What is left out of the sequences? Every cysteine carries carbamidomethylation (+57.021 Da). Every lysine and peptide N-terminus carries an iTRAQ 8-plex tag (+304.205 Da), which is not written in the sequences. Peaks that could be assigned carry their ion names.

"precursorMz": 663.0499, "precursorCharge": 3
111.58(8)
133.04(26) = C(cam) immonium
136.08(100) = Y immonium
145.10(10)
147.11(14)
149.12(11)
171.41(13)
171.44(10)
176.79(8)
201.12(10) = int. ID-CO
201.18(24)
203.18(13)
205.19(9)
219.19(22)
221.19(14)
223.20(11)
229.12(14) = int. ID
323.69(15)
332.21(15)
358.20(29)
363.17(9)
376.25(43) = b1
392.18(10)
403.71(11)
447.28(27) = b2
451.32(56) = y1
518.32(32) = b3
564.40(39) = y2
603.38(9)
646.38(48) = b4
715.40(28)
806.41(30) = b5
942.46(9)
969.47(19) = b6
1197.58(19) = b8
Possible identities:
  AAAQCYIDLIIK - secure
Mods: only the fixed ones
Theoretical neutral mass: 1986.1433 Da
Share of listed intensity explained: 61%
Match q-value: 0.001
Order not shown by the fragments: I7-D8

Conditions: Sample source (organism): Capra hircus. Sample conditions: strain: Anhui white goat; material: ovary; itraq mix: prepubertal and pubertal ovaries. Proteolytic enzyme: trypsin. MS used: Q Exactive HF.